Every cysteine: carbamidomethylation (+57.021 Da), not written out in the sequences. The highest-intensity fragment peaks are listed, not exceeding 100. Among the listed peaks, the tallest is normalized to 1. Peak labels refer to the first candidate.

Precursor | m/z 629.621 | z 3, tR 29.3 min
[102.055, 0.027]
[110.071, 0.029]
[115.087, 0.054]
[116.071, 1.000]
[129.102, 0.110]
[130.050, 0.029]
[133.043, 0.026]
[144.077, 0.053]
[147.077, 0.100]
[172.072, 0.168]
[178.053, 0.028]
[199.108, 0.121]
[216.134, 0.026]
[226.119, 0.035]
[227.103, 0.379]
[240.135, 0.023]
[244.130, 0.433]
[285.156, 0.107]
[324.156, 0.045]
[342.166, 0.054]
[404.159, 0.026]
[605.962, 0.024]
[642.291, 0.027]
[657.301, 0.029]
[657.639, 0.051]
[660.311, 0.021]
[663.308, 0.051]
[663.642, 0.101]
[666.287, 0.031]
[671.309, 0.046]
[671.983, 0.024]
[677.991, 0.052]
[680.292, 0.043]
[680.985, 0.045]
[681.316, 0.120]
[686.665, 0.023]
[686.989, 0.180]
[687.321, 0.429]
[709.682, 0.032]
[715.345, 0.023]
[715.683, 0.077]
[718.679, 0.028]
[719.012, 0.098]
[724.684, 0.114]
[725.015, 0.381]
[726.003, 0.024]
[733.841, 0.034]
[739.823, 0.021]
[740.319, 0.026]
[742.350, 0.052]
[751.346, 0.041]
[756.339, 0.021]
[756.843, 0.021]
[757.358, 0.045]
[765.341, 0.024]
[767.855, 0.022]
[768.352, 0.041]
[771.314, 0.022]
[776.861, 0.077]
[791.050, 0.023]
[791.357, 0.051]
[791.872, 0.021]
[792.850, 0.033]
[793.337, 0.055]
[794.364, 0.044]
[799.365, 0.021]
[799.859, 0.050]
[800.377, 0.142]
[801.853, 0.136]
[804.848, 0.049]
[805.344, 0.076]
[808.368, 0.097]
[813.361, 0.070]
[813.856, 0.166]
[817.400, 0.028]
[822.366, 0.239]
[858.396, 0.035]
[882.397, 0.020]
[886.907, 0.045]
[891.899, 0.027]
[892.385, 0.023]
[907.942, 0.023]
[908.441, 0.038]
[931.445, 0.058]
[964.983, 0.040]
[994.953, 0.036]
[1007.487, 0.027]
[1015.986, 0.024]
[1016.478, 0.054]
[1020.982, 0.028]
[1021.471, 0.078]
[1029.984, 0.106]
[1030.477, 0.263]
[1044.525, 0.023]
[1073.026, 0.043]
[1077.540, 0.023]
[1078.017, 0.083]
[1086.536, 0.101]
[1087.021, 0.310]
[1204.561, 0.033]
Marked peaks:
- y2, 244.130
- y2-NH3, 227.103
- b14++, 822.366
- b2, 172.072
- b14-NH3++, 813.856
- y7-NH3, 800.377
- y13++, 801.853
- b3, 285.156
- y1, 147.077
- b14-H2O++, 813.361
- y8, 931.445
- y13-NH3++, 793.337
- a2, 144.077
- b13++, 742.350
- y11++, 671.309
- y15++, 886.907
- y2-H2O, 226.119
- y14++, 858.396
- b13-NH3++, 733.841
- y13-H2O++, 792.850
- y10, 1204.561
- imm H, 110.071
- y1-NH3, 130.050
- y7, 817.400
- b11++, 642.291
- y3, 404.159
- imm C(cam), 133.043
- y9, 1044.525
ID: NGITCHCINGRLSCPQ [0.99]
Modifications: only the fixed ones
Elemental formula: C74H123N27O25S3
Bond coverage: 12 of 15
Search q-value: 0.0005
From protein: Mucin-6 (MUC6, Q6W4X9)
Taxon: Homo sapiens
Precursor neutral mass: 1885.841 Da
Residues the ladder does not order: T4-C5, G10-R11, L12-S13

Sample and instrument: The sample was taken from Homo sapiens. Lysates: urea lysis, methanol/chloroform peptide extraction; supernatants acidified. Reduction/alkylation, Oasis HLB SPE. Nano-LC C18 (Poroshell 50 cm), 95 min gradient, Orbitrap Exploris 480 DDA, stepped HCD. Sample conditions: genotype: wild type. Keep in mind that nobody digested this sample with a protease before measuring it. Instrument used: Orbitrap Exploris 480.